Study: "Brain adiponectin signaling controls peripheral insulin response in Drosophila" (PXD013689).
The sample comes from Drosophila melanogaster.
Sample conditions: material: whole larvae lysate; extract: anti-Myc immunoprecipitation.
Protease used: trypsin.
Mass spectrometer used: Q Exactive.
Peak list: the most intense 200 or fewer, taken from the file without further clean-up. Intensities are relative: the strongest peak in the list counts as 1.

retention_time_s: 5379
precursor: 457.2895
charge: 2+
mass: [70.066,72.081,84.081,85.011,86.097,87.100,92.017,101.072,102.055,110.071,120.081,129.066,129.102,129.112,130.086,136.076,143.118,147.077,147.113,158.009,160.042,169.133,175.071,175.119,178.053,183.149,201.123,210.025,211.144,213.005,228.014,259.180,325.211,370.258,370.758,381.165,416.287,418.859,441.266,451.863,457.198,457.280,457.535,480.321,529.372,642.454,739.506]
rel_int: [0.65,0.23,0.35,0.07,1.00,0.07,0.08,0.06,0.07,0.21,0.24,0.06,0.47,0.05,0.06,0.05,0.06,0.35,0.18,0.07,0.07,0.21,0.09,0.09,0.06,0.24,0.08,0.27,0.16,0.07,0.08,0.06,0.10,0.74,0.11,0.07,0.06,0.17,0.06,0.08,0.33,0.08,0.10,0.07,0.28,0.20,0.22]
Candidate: SSPLLVGIK, confident
Modifications: none; Elemental formula: C42H76N10O12; Monoisotopic mass: 912.5644 Da; Error: +0.0 ppm; Matched intensity: 65%; Cleavages seen: 5 of 8; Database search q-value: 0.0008; Measured neutral mass: 912.564 Da; Order taken from the database: V6-I8
Marked peaks: imm. L/I at 86.097, y7²⁺ at 370.258, imm. P at 70.066, y1-H2O at 129.102, a2 at 147.077, imm. K-NH3 at 84.081, y5 at 529.372, internal PL-CO at 183.149, imm. V at 72.081, y7 at 739.506, y6 at 642.454, y1 at 147.113, internal PL at 211.144, y7²⁺ M+1 at 370.758, b2 at 175.071, imm. L/I M+1 at 87.100, internal PLLVG at 480.321, y4 at 416.287, y1-NH3 at 130.086